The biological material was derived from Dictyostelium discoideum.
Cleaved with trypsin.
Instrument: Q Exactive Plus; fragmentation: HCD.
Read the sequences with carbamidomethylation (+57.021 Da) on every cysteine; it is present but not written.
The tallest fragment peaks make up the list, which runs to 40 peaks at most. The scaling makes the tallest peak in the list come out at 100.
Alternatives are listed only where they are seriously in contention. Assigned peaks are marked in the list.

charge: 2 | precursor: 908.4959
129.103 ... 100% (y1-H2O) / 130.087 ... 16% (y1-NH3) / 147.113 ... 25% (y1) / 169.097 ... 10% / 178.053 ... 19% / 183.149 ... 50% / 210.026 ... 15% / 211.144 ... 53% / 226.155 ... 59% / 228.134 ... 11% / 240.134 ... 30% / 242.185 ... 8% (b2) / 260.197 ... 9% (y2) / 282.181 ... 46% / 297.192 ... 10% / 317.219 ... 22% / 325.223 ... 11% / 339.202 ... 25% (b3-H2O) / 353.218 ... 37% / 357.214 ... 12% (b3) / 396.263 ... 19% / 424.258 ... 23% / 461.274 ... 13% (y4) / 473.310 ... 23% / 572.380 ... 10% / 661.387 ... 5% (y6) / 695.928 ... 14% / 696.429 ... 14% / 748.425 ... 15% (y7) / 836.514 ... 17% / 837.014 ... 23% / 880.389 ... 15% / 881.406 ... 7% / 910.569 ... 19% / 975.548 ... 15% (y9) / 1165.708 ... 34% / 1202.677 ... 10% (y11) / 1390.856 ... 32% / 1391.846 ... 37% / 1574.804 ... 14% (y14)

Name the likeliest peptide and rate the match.
IKDQENLNLSSLSNIK (prob. 0.99)
Probably mixed in: AAPLAPKPGTPLQVGVGLK (2+, m/z 907.55): 240.134 is b3, 317.219 is y3, 353.218 is b4, 424.258 is b5, 473.310 is y5, 572.380 is y6, 910.569 is y9